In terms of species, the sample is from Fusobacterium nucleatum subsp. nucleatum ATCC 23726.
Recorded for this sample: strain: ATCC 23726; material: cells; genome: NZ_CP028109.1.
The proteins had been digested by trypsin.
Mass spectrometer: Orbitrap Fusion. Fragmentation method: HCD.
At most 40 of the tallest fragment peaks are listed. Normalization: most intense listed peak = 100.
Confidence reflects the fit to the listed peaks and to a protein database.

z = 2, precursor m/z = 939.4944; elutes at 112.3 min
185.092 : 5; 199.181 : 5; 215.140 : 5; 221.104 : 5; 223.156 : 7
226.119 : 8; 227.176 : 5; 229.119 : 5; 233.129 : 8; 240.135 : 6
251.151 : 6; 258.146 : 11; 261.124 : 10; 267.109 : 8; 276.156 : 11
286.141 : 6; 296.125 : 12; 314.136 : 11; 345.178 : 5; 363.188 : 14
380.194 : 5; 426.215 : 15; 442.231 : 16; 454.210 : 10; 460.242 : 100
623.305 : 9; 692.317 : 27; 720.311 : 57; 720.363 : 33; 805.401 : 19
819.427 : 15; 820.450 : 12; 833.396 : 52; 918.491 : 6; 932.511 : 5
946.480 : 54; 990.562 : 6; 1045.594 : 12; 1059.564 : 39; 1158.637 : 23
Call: [Gln->pyro-Glu]-QWGVEHILIVPYPSEK
Confidence: near certain, 99%
Other candidates: none close
Modified residues: cyclisation to pyroglutamate on the N-terminus
Formula: C90H132N20O24
Calculated mass: 1876.9723 Da
Error: +1.0 ppm
Matched intensity: 94%
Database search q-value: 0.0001
Source protein: peptidylprolyl isomerase (HMPREF0397_0661, D5RBS6)
Residues: 431-446
Order not fixed by the main ion series: Q1-V4, E5-H6, E15-K16
Assignments:
* 185.092 = internal PS
* 199.181 = internal IL-CO
* 223.156 = internal HI-CO
* 227.176 = internal IL
* 229.119 = internal VE
* 233.129 = internal PY-CO
* 251.151 = internal HI
* 258.146 = y2-H2O
* 261.124 = internal PY
* 267.109 = internal EH
* 276.156 = y2
* 286.141 = internal GVE
* 296.125 = internal PSE-H2O
* 314.136 = internal PSE
* 345.178 = y3-H2O
* 363.188 = y3
* 380.194 = internal EHI
* 426.215 = a4
* 442.231 = y4-H2O
* 454.210 = b4
* 460.242 = y4
* 623.305 = y5
* 692.317 = a6
* 720.311 = b6
* 720.363 = y6
* 805.401 = a7
* 819.427 = y7
* 833.396 = b7
* 918.491 = a8
* 932.511 = y8
* 946.480 = b8
* 1045.594 = y9
* 1059.564 = b9
* 1158.637 = b10